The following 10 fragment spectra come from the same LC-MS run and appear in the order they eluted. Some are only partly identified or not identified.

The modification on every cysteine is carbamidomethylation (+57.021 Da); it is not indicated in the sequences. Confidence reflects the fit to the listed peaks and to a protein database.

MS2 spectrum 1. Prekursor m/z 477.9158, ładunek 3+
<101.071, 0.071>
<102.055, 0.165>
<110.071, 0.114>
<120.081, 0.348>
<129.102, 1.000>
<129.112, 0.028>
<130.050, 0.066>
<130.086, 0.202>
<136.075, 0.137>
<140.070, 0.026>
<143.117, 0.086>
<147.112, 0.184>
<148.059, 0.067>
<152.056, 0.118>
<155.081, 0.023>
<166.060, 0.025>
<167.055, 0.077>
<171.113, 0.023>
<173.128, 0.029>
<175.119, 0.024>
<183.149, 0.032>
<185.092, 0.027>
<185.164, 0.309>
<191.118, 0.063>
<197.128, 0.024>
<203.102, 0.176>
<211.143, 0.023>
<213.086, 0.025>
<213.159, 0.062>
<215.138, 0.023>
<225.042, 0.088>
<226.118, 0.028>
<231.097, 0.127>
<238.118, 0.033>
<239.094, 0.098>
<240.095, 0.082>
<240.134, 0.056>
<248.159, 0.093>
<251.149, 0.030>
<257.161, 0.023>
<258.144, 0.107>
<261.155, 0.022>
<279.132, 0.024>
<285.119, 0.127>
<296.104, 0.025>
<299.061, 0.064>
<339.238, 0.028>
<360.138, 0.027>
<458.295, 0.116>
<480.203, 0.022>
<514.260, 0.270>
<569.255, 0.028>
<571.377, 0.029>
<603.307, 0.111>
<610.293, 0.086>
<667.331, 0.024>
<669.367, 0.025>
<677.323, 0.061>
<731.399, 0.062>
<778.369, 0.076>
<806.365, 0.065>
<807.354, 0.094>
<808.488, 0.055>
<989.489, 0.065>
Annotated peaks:
ion	m/z
y1 +K	147.112
y5	603.307
y6 +K	731.399
y8 +EE	989.489
y10++ +TE	610.293
b2 +VI	213.159
y1-H2O	129.102
y1-NH3	130.086
y2-H2O	257.161
y2-NH3	258.144
y4-H2O	514.260
a2	185.164
int TEE	360.138
imm. Q	101.071
imm. E	102.055
Assignment: VITEEEKAEQQK
Assignment confidence: highly likely, 90%
Competing matches: none

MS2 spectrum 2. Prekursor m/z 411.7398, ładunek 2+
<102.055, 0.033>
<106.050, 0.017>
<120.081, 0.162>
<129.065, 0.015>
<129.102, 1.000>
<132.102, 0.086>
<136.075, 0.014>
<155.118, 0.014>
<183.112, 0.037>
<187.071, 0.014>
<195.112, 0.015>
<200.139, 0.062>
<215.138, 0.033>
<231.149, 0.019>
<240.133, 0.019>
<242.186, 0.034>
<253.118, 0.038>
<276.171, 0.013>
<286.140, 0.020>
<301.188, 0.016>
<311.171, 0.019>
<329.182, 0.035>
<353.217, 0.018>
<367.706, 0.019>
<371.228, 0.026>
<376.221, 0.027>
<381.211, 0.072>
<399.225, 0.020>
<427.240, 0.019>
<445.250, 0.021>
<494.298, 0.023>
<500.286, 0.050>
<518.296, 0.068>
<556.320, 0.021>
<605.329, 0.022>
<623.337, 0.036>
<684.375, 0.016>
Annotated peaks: -
Assignment: none found

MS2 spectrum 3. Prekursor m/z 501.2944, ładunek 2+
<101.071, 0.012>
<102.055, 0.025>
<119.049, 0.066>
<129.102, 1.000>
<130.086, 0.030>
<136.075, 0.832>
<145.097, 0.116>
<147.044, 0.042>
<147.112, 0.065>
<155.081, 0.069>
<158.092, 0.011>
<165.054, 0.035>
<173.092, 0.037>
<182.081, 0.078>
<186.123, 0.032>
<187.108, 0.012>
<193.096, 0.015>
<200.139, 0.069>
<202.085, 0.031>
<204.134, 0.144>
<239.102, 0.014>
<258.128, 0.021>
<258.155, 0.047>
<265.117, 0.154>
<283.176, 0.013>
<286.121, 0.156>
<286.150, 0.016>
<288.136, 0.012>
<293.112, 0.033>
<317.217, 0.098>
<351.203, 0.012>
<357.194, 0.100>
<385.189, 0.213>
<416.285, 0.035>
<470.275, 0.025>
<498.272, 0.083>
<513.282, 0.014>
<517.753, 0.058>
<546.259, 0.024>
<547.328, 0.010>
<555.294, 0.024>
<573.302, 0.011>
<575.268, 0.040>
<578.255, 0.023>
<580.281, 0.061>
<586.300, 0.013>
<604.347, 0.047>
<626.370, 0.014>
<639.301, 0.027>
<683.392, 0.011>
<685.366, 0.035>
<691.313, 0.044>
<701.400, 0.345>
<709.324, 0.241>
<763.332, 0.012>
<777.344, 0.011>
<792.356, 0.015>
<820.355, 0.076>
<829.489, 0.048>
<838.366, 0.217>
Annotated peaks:
ion	m/z
y1 +K	147.112
y2 +G	204.134
y3 +I	317.217
y4 +V	416.285
y5 +M	547.328
y6 +G	604.347
y7 +P	701.400
y7++	351.203
y8 +K	829.489
b2 +TA	173.092
b6	586.300
b7 +V	685.366
y1-H2O	129.102
y1-NH3	130.086
y2-H2O	186.123
y2-NH3	187.108
b2-H2O	155.081
b3-H2O	283.176
a2	145.097
int PGM	286.121
int GMV	288.136
int PGMV	385.189
int PGMVI	498.272
int PGMVIG	555.294
Assignment: TAKPGMVIGK
Assignment confidence: almost certain, 99%
Competing matches: none

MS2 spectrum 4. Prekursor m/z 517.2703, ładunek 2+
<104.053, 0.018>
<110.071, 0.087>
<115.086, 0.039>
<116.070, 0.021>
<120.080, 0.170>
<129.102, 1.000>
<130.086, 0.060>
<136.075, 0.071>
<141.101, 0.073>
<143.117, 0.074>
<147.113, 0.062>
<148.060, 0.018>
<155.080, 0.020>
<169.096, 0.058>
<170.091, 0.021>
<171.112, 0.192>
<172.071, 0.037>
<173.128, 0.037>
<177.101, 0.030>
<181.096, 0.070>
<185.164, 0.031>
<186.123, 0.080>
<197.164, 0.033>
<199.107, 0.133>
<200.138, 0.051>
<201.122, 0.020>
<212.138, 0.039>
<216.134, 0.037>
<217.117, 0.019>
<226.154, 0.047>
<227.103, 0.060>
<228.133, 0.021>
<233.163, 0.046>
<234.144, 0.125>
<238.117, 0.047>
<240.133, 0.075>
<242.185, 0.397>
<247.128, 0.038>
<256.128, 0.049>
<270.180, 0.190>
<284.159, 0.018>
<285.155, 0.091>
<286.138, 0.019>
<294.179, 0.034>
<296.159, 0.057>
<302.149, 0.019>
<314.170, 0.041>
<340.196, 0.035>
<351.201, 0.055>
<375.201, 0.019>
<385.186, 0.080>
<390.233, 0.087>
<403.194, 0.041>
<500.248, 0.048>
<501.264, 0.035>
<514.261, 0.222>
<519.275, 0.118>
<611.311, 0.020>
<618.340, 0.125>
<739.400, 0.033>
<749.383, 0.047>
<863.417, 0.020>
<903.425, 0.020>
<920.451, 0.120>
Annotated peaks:
ion	m/z
y1 +K	147.113
y2 +S	234.144
y4 +GV	390.233
y5 +E	519.275
y6 +V	618.340
y7 +M	749.383
y8 +N	863.417
y9 +G	920.451
b2 +LG	171.112
b3 +N	285.155
y1-H2O	129.102
y1-NH3	130.086
y2-H2O	216.134
y2-NH3	217.117
y5-H2O	501.264
y9-NH3	903.425
a2	143.117
int VEG	286.138
imm. M	104.053
Assignment: LGNMVEGVSK
Assignment confidence: almost certain, 99%
Competing matches: none

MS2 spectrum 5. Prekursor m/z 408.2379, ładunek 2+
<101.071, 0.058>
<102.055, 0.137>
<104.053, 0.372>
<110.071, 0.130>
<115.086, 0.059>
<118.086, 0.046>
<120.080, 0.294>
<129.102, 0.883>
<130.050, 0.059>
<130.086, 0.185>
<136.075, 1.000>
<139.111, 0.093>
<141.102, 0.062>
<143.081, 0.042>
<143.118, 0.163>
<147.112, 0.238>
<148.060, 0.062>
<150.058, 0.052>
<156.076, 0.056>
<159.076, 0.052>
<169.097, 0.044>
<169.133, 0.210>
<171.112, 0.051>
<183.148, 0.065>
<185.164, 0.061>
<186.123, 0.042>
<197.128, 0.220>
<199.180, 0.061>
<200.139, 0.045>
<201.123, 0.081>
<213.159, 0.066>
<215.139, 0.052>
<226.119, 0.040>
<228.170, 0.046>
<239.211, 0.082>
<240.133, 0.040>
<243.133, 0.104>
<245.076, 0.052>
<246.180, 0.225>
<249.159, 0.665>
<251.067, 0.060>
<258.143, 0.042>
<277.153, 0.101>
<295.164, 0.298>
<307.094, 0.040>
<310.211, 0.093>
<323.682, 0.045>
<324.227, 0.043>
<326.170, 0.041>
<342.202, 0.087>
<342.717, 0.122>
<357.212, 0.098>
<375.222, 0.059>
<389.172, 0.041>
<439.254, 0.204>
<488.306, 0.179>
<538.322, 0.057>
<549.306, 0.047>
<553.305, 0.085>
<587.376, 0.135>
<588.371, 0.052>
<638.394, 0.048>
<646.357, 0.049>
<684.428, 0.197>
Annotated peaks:
ion	m/z
y1 +K	147.112
y2 +V	246.180
y3 +E	375.222
y4 +L	488.306
y5 +V	587.376
y6 +P	684.428
y6++	342.717
y1-H2O	129.102
y1-NH3	130.086
y2-H2O	228.170
y3-H2O	357.212
int PVL	310.211
int VLE	342.202
int PVLE	439.254
int PVLEV	538.322
imm. E	102.055
imm. M	104.053
Assignment: MPVLEVK
Assignment confidence: almost certain, 99%
Competing matches: none

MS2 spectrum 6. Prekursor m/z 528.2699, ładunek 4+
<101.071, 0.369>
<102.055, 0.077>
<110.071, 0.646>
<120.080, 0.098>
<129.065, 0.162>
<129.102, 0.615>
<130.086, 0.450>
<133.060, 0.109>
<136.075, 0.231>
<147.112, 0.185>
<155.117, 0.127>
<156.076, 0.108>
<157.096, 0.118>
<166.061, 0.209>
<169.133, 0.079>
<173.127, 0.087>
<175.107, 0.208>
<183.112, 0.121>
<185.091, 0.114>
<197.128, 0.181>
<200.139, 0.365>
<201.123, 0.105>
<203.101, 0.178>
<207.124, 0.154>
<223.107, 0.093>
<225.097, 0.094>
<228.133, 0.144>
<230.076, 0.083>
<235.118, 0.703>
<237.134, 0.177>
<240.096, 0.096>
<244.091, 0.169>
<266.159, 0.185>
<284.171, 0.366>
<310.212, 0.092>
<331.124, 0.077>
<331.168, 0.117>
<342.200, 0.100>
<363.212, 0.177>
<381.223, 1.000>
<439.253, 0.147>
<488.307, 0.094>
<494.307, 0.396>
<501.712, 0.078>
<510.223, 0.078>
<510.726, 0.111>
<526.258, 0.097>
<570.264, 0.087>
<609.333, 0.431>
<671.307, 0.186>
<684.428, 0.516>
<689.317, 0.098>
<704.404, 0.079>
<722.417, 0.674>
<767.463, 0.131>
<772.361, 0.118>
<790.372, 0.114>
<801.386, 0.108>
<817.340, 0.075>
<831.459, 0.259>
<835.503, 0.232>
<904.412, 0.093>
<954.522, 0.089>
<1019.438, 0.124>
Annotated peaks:
ion	m/z
y1 +K	147.112
y2 +H	284.171
y3 +P	381.223
y4 +L	494.307
y5 +D	609.333
y6 +L	722.417
y7 +I	835.503
b2 +TT	203.101
b5 +VHS	526.258
b6 +Y	689.317
b7 +T	790.372
b8 +N	904.412
b9 +D	1019.438
b9++	510.223
y1-H2O	129.102
y1-NH3	130.086
y2-H2O	266.159
y3-H2O	363.212
y6-H2O	704.404
b2-H2O	185.091
b6-H2O	671.307
b7-H2O	772.361
b9-NH3++	501.712
a2	175.107
int TV-CO	173.127
int TV-H2O	183.112
int TV	201.123
int PH-CO	207.124
int HS	225.097
int ND	230.076
int PH	235.118
int VH	237.134
int DQ	244.091
int TND	331.124
int ILD	342.200
int LDLP	439.253
imm. Q	101.071
imm. H	110.071
imm. Y	136.075
Assignment: TTVHSYTNDQQILDLPHK
Assignment confidence: almost certain, 99%
Competing matches: none

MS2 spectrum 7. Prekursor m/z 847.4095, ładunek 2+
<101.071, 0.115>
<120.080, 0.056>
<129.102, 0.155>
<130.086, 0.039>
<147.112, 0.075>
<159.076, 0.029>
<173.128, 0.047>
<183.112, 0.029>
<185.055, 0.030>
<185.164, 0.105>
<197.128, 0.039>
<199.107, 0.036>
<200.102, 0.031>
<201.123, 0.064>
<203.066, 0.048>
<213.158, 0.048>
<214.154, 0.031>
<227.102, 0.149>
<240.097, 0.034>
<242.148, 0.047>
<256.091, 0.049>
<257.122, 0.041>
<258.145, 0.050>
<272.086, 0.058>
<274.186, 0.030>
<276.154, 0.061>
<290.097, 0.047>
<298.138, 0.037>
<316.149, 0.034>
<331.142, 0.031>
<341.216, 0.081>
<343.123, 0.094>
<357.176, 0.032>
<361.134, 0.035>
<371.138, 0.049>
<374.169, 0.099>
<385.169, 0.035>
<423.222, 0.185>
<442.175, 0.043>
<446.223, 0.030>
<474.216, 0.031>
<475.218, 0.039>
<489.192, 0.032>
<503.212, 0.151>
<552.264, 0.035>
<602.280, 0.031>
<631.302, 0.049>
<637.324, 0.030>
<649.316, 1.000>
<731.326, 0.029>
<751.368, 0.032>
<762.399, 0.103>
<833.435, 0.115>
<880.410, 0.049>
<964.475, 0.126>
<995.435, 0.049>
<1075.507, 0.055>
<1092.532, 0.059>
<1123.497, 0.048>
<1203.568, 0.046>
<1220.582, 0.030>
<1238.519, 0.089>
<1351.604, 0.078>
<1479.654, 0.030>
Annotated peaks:
ion	m/z
y1 +K	147.112
y2 +E	276.154
y3 +F	423.222
y4 +E	552.264
y5 +P	649.316
y6 +I	762.399
y7 +A	833.435
y8 +M	964.475
y9 +Q	1092.532
y10 +Q	1220.582
b2 +LS	201.123
b3 +D	316.149
b5 +SA	474.216
b6 +Q	602.280
y1-H2O	129.102
y1-NH3	130.086
y2-H2O	258.145
y5-H2O	631.302
y9-NH3	1075.507
y10-NH3	1203.568
b2-H2O	183.112
b3-H2O	298.138
b4-H2O	385.169
a2	173.128
a5	446.223
int SA	159.076
int SD-H2O	185.055
int PE-CO	199.107
int AQ	200.102
int SD	203.066
int PE	227.102
int QQ	257.122
int SDS-H2O	272.086
int SDS	290.097
int QMA	331.142
int SDSA	361.134
int PEF	374.169
int PEFE	503.212
imm. Q	101.071
imm. F	120.080
Assignment: LSDSAQQMAIPEFEK
Assignment confidence: almost certain, 99%
Competing matches: none

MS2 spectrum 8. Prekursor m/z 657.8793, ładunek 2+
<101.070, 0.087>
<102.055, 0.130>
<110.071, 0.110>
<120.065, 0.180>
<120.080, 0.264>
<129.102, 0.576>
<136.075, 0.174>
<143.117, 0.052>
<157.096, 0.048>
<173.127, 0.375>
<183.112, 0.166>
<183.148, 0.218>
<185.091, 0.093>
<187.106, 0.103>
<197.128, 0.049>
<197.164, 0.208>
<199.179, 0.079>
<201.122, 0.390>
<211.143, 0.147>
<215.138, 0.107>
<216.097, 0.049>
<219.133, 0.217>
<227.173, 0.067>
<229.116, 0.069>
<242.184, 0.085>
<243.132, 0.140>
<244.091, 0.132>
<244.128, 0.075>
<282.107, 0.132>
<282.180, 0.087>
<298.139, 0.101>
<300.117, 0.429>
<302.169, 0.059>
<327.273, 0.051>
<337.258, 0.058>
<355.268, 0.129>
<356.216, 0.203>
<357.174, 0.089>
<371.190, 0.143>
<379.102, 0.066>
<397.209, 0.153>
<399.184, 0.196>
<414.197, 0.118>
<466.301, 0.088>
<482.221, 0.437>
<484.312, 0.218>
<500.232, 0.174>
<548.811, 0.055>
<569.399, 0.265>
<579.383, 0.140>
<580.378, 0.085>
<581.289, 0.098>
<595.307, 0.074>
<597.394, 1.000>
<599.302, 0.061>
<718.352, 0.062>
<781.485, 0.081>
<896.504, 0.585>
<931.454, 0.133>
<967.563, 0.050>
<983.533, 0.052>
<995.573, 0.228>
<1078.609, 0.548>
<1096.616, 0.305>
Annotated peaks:
ion	m/z
y1 +T	120.065
y2 +V	219.133
y7	718.352
b2 +KL	242.184
b3 +L	355.268
b4 +E	484.312
b5 +I	597.394
b7 +PS	781.485
b8 +D	896.504
b9 +V	995.573
b10 +T	1096.616
b10++	548.811
y1-H2O	102.055
y2-H2O	201.122
y3-H2O	302.169
b3-H2O	337.258
b4-H2O	466.301
b5-H2O	579.383
b10-H2O	1078.609
a3	327.273
a5	569.399
int PS-CO	157.096
int IP-CO	183.148
int PS	185.091
int LL-CO	199.179
int IP	211.143
int LE-CO	215.138
int LL	227.173
int LE	243.132
int PSD-H2O	282.107
int PSD	300.117
int LLE	356.216
int PSDV	399.184
int PSDVT	500.232
int PSDVTV	599.302
Assignment: KLLEIPSDVTVT
Assignment confidence: almost certain, 99%
Competing matches: none

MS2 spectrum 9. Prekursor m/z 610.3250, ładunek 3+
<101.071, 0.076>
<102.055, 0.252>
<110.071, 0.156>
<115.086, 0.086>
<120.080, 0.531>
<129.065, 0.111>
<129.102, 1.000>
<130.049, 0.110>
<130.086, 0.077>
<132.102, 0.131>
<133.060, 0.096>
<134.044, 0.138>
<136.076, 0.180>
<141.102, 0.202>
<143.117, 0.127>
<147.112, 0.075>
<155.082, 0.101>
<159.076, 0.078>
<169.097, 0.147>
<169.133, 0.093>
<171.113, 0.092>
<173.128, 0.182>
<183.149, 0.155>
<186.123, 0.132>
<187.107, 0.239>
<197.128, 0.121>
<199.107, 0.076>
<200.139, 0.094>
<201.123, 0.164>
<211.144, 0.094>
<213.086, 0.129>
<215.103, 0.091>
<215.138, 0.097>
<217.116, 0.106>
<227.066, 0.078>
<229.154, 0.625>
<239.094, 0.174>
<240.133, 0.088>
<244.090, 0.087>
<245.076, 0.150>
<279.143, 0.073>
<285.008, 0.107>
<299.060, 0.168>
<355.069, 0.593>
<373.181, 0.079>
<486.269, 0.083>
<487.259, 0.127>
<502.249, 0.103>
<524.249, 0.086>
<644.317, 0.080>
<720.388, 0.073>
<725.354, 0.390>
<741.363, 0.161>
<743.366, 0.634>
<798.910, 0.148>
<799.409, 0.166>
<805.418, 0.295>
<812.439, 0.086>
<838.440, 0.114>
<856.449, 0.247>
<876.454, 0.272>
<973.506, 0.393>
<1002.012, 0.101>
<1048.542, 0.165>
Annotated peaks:
ion	m/z
y1 +L	132.102
y5	502.249
y7 +FR	805.418
y8 +A	876.454
y9 +P	973.506
y9++	487.259
b6	743.366
b7 +L	856.449
b14++	798.910
y2-H2O	215.138
b6-H2O	725.354
b7-H2O	838.440
a1	102.055
int RTD	373.181
int LRTD	486.269
imm. Q	101.071
imm. F	120.080
b14++ isotope	799.409
Assignment: EQLRTDLPAFRPGDTL
Assignment confidence: highly likely, 90%
Competing matches: none

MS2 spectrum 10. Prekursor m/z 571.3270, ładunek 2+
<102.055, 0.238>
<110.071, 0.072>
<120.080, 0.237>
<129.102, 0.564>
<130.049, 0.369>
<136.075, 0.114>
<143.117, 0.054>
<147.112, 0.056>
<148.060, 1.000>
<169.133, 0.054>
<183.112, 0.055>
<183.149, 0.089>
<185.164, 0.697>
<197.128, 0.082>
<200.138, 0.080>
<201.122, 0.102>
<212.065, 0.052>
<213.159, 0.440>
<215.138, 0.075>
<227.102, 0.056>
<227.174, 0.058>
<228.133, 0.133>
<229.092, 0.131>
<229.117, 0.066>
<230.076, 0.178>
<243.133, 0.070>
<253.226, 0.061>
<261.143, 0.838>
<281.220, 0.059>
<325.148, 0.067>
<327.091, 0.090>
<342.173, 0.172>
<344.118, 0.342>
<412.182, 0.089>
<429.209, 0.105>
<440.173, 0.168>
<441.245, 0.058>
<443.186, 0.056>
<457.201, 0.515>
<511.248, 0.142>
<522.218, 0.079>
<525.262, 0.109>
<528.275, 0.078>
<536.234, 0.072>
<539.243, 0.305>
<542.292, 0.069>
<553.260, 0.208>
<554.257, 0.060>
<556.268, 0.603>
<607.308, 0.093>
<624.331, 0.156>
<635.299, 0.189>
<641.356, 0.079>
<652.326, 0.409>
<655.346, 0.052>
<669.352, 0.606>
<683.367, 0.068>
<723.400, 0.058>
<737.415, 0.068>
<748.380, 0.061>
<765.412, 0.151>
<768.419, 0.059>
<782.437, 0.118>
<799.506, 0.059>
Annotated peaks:
ion	m/z
y1 +E	148.060
y2 +L	261.143
b2 +VI	213.159
b5 +DNN	556.268
b6 +I	669.352
b7 +I	782.437
y1-H2O	130.049
y2-H2O	243.133
b5-NH3	539.243
b6-NH3	652.326
b7-NH3	765.412
a2	185.164
a5	528.275
a6	641.356
int NI-CO	200.138
int ID-CO	201.122
int II	227.174
int NI	228.133
int NN	229.092
int ID	229.117
int DN	230.076
int NNI	342.173
int DNN	344.118
int IDNN	457.201
imm. E	102.055
Assignment: VIDNNIIVLE
Assignment confidence: almost certain, 99%
Competing matches: none

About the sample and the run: Biological source: Bacillus subtilis subsp. subtilis str. 168. Sample details: strain: 168 trp+; material: cells (intracellular proteins); extract: Lys-C digest; method: Q Exactive, HCD. These are HCD spectra.